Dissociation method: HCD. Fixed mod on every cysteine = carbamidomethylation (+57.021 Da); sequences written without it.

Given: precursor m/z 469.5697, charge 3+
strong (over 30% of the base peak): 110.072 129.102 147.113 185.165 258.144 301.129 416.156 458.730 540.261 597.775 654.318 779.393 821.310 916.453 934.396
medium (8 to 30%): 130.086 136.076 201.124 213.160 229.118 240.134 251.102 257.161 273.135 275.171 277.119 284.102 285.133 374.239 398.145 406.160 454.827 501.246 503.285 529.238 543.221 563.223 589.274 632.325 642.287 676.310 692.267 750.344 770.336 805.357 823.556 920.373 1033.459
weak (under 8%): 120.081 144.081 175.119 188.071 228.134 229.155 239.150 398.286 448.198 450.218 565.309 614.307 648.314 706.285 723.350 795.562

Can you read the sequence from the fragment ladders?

Charge 3+ and m/z 469.5697 put the neutral mass of the precursor at 1405.687 Da.

With water plus a proton (19.018) as the starting point, the y ladder from the C-terminus reads:
y1 147.113: +128.095 = K
y2 275.171: +128.058 = Q
y3 374.239: +99.068 = V
y4 503.285: +129.046 = E
y5 632.325: +129.040 = E
y6 779.393: +147.068 = F
y7 916.453: +137.060 = H
MH+ exceeds the last y ion by 490.24, corresponding to an open gap

Beginning at a proton (1.007), read the b ions from the N-terminus:
b2 213.160: +212.153 = perhaps L/I + V (order unknown)
b ion 1033.459: +820.299 = an open gap
Between the last b ion and the whole peptide (MH+ - H2O): 355.22 = an open gap

Between the cleavages of b 213.160 and y 916.453, by the precursor mass: 278.09 = perhaps D + Y, or M + M(+15.99) (order unknown)

Result: [212.153][278.09]HFEEVQK, incomplete where a mass is shown.

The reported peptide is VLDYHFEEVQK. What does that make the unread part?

- VL: calculated 212.152, observed 212.153
- DY: calculated 278.090, observed 278.09
Calculated mass 1405.688 Da; observed 1405.687 Da.

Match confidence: 99%
Ions assigned: 110.072 imm. H; 120.081 imm. F; 129.102 y1-H2O; 130.086 y1-NH3; 136.076 imm. Y; 147.113 y1; 185.165 a2; 201.124 int(LD-CO); 213.160 b2; 228.134 int(VQ); 229.118 int(LD); 257.161 y2-H2O; 258.144 y2-NH3; 273.135 int(YH-CO); 275.171 y2; 277.119 int(FE); 285.133 int(HF); 301.129 int(YH); 374.239 y3; 406.160 int(FEE); 416.156 int(DYH); 448.198 int(YHF); 450.218 y7-NH3 2+; 458.730 y7 2+; 503.285 y4; 529.238 int(LDYH); 540.261 y8 2+; 543.221 int(HFEE); 563.223 int(DYHF); 597.775 y9 2+; 632.325 y5; 654.318 y10 2+; 779.393 y6; 916.453 y7; 1033.459 b8